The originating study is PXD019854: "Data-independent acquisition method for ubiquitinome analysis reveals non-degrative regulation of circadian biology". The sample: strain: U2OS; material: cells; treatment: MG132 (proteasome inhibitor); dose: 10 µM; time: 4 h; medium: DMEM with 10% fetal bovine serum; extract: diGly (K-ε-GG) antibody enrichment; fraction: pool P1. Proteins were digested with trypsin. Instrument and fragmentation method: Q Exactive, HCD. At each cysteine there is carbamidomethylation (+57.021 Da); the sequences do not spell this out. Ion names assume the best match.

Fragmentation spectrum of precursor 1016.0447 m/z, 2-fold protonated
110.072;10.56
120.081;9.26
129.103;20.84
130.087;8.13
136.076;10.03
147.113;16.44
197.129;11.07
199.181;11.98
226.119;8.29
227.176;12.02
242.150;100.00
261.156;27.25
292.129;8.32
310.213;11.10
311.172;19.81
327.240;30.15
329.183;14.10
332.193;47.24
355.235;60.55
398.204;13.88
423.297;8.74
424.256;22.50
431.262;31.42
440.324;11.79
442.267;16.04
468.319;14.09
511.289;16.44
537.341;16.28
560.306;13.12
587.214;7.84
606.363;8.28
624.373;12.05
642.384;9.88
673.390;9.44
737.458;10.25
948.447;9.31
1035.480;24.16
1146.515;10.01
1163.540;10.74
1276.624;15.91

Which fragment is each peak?
y1-H2O at 129.103, y1-NH3 at 130.087, y1 at 147.113, II-CO internal at 199.181, II internal at 227.176, b3 at 242.150, y2 at 261.156, LQS-H2O internal at 311.172, a4 at 327.240, LQS internal at 329.183, y3 at 332.193, b4 at 355.235, y4 at 431.262, a5 at 440.324, SLLQ internal at 442.267, b5 at 468.319, b6-H2O at 537.341, y5 at 560.306, b7-H2O at 624.373, b7 at 642.384, y6 at 673.390, b8-H2O at 737.458, y8 at 948.447, y9 at 1035.480, y10-NH3 at 1146.515, y10 at 1163.540, y11 at 1276.624

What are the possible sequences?
GAIILSSLLQSCDLEVANK (99%)

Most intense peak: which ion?
Ion: b3. m/z: 242.150. Corresponds to the first 3 residues (GAI), charge 1+.

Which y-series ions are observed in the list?
y1, y2, y3, y4, y5, y6, y8, y9, y10 and y11.

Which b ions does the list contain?
b3, b4, b5 and b7.

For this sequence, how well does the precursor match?
The m/z calculates to 1016.0432, so the error is +1.5 ppm.